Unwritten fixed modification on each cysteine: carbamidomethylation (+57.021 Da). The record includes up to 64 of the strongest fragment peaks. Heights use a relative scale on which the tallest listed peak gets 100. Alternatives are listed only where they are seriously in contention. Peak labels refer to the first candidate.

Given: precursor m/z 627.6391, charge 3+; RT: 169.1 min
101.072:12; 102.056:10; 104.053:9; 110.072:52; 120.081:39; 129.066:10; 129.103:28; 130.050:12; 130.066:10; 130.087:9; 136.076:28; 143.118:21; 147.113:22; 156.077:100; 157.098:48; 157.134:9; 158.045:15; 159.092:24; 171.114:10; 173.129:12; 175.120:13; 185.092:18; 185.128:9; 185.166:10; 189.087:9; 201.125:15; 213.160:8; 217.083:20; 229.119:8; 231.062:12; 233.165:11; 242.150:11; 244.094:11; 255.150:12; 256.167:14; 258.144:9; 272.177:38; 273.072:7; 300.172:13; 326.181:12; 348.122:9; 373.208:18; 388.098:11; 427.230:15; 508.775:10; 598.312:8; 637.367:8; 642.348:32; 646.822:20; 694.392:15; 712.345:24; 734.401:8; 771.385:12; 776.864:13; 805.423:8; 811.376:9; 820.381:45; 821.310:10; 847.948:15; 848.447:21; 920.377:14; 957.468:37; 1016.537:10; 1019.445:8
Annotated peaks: {"y1+ +H": 156.077, "y3+ +GI": 326.181, "y4+ +T": 427.230, "y6+ +PI": 637.367, "y7+ +G": 694.392, "y10+ +GHQ": 1016.537, "y10++": 508.775, "y12++ +FE": 646.822, "y13++ +M": 712.345, "y14++ +E": 776.864, "y15++ +S": 820.381, "b2+ +AG": 129.066, "b3+ +I": 242.150, "y8-NH3+": 805.423, "y15-H2O++": 811.376, "a2+": 101.072, "internal GIS": 258.144, "internal SEM": 348.122, "imm(E)": 102.056, "imm(M)": 104.053, "imm(H)": 110.072, "imm(F)": 120.081}
Peptide: AGISEMFEGHQGPITGIH
Confidence: 99%
PTMs: none | Chemical formula: C82H125N23O26S | Calculated monoisotopic mass: 1879.8887 Da | Mass error: +3.6 ppm | Backbone bonds with an ion: 11 of 17 | Protein match: Cytoplasmic dynein 1 intermediate chain 2 (DYNC1I2, Q13409) | Taxon: Homo sapiens | Precursor neutral mass: 1879.895 Da | Residues the ladder does not order: A1-G2, F7-E8, G9-Q11, P13-I14, G16-I17

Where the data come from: organism=Homo sapiens. Experimental condition: material: cell line; strain: IGROV1CP. Fragmentation method: HCD.